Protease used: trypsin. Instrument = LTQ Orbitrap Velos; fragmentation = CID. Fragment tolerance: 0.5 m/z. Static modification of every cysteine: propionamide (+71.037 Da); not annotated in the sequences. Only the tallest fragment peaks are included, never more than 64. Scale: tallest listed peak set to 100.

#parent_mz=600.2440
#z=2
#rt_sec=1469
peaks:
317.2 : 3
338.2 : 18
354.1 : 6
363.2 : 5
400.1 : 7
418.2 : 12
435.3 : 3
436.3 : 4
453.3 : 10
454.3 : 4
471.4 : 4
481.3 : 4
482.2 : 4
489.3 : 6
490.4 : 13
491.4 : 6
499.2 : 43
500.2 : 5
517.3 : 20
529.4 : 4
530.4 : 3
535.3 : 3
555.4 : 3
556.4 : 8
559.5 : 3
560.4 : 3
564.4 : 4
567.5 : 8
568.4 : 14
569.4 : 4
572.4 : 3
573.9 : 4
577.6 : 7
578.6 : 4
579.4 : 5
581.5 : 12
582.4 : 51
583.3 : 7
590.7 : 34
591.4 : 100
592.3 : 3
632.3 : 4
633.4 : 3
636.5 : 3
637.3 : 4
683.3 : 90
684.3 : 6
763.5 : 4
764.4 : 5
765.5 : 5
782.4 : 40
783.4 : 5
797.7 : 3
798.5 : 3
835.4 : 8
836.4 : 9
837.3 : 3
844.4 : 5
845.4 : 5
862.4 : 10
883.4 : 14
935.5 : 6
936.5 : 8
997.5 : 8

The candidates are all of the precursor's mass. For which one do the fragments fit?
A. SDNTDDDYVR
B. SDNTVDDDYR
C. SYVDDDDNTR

SDNTVDDDYR (B).

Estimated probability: 0.99
Marked peaks:
ion	m/z
b(3)	317.2
y(2)	338.2
b(4)-H2O	400.1
b(4)	418.2
y(3)-H2O	435.3
y(3)-NH3	436.3
y(3)	453.3
a(5)	489.3
y(8)-H2O^2	490.4
y(8)^2 or b(5)-H2O	499.2
b(5)	517.3
y(4)	568.4
y(4) iso1	569.4
p-H2O^2	591.4
b(6)	632.3
y(5)	683.3
y(5) iso1	684.3
y(6)-H2O	764.4
y(6)	782.4
y(6) iso1	783.4
b(8)-H2O	844.4
b(8)	862.4
y(7)	883.4